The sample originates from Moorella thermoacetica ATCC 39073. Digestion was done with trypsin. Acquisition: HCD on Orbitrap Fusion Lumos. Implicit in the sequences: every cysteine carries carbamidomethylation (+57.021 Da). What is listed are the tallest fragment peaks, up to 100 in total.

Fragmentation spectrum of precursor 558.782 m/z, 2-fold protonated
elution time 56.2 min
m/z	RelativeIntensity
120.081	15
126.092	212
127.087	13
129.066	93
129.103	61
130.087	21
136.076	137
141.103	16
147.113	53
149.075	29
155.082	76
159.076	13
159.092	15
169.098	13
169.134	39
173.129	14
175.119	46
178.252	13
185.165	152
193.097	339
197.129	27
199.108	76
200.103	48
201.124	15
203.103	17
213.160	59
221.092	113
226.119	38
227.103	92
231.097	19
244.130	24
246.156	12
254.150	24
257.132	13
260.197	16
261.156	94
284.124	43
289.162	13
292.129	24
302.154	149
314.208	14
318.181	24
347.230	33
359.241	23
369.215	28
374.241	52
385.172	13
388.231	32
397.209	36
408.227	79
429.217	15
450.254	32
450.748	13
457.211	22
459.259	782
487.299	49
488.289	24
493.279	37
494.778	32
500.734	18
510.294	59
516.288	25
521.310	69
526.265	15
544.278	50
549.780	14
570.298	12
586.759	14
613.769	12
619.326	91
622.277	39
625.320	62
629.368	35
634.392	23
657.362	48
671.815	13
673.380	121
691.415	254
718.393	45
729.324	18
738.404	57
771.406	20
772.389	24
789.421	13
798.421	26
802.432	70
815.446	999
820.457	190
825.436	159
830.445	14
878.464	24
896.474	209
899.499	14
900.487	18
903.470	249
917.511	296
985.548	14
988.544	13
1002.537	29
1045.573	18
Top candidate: GYASLDYSLK (confidence 0.99)
PTMs: none
Calculated monoisotopic mass: 1115.5499 Da
Cleavages seen: 8 of 9
Order not shown by the fragments: G1-Y2
What each peak is: [(129.103, "y1-H2O"), (130.087, "y1-NH3"), (136.076, "imm(Y)"), (147.113, "y1"), (193.097, "a2"), (221.092, "b2"), (260.197, "y2"), (292.129, "b3"), (347.230, "y3"), (510.294, "y4"), (549.780, "parent-H2O++"), (625.320, "y5"), (738.404, "y6"), (825.436, "y7"), (878.464, "y8-H2O"), (896.474, "y8")]
Likely interfering peptide: AGAPEGLFLNK, charge 2, m/z 558.81; its peaks: b2 129.066, b3 200.103, y2 261.156, y3 374.241, y4 521.310, y5 634.392, y6 691.415, y7 820.457, y8 917.511, y9 988.544, y10 1045.573